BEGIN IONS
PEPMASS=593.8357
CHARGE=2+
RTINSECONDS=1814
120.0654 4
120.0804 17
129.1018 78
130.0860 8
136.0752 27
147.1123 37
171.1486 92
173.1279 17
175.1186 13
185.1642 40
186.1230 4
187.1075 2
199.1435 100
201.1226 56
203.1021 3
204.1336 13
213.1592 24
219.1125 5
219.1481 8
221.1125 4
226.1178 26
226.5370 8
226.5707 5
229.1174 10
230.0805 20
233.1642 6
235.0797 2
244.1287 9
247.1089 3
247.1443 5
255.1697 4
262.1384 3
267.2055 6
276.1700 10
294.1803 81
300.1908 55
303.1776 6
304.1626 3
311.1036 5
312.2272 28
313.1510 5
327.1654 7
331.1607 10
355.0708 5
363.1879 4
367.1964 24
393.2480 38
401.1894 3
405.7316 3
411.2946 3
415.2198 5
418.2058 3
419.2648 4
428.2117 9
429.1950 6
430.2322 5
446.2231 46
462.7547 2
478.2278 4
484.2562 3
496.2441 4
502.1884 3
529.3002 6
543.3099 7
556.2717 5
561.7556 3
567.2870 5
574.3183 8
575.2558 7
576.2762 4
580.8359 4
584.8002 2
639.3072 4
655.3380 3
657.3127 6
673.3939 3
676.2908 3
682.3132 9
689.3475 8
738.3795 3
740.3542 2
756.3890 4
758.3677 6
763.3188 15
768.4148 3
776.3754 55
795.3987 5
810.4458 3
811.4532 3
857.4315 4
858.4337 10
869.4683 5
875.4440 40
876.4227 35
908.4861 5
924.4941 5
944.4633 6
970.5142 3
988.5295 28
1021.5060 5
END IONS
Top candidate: VVIVSDKPQTT - very high
Modified residues: none
Molecular formula: C52H91N13O18
Monoisotopic mass: 1185.6605 Da
Error: -3.1 ppm
Matched intensity: 38%
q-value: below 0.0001
Precursor neutral mass: 1185.657 Da
Termini: one end was not made by the enzyme
Residues whose order the peaks leave open: P8-Q9
What each peak is: 120.0654 is y1, 171.1486 is a2, 199.1435 is b2, 203.1021 is y2-H2O, 221.1125 is y2, 300.1908 is internal IVS, 312.2272 is b3, 327.1654 is internal PQT, 331.1607 is y3-H2O, 411.2946 is b4, 415.2198 is internal IVSD, 428.2117 is y4-H2O, 429.1950 is y4-NH3, 446.2231 is y4, 574.3183 is y5, 689.3475 is y6, 758.3677 is y7-H2O, 776.3754 is y7, 857.4315 is y8-H2O, 875.4440 is y8, 970.5142 is y9-H2O, 988.5295 is y9

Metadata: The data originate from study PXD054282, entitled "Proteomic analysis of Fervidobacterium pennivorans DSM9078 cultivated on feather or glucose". Organism of origin: Fervidobacterium pennivorans DSM 9078. Experimental condition: strain: DSM 9078; genome: CP003260. Proteins were subjected to digestion with trypsin. Data were collected on Orbitrap Exploris 480.